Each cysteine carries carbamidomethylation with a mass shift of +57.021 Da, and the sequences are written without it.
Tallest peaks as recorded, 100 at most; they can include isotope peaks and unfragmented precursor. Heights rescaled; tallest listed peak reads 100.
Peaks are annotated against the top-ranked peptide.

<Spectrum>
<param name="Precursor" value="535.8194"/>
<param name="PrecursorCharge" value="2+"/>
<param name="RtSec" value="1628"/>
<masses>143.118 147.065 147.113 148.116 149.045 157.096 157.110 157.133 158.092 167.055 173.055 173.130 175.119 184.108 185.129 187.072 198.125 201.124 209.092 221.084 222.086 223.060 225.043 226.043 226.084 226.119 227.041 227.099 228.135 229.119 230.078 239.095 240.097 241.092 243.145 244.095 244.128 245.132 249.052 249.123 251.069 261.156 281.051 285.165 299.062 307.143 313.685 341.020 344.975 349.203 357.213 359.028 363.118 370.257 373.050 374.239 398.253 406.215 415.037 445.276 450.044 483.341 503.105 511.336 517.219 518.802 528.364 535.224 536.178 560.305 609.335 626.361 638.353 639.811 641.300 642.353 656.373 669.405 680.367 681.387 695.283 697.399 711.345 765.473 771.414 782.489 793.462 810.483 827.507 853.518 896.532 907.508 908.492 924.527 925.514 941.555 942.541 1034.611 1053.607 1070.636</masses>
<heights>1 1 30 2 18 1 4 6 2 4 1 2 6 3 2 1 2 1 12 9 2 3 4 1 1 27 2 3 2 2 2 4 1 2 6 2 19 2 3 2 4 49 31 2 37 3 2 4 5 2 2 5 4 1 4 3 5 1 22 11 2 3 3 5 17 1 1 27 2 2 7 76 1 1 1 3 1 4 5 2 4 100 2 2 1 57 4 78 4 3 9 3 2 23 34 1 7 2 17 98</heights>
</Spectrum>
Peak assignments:
* 147.113 = y1 +K
* 261.156 = y2 +N
* 374.239 = y3 +I
* 445.276 = y4 +A
* 560.305 = y5 +D
* 285.165 = b2 +RQ
* 398.253 = b3 +I
* 511.336 = b4 +I
* 626.361 = b5 +D
* 313.685 = b5++
* 697.399 = b6 +A
* 349.203 = b6++
* 810.483 = b7 +I
* 924.527 = b8 +N
* 243.145 = y2-H2O
* 244.128 = y2-NH3
* 357.213 = y3-NH3
* 609.335 = b5-NH3
* 680.367 = b6-NH3
* 793.462 = b7-NH3
* 907.508 = b8-NH3
* 370.257 = a3
* 483.341 = a4
* 669.405 = a6
* 782.489 = a7
* 896.532 = a8
* 1070.636 = parent
* 157.133 = internal AI-CO
* 185.129 = internal AI
* 187.072 = internal DA
* 201.124 = internal ID-CO
* 228.135 = internal IN
* 229.119 = internal ID
* 148.116 = y1 iso1
* 245.132 = y2-NH3 iso1
Assignment: RQIIDAINK (confidence 0.99)
Modified residues: none | Molecular formula: C46H83N15O14 | Monoisotopic mass: 1069.6244 Da | Error: -0.1 ppm | Cleavages seen: 7 of 8 | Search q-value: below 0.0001 | From protein: Collagen alpha-3(VI) chain (COL6A3, P12111) | Position in protein: 1700-1708 | Species: Homo sapiens | Stretches of unproven order: R1-Q2

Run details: The origin of the sample is Homo sapiens. Sample conditions: material: laser-microdissected glomeruli (FFPE kidney biopsy); clinical group: C3 glomerulonephritis. Digestion: trypsin.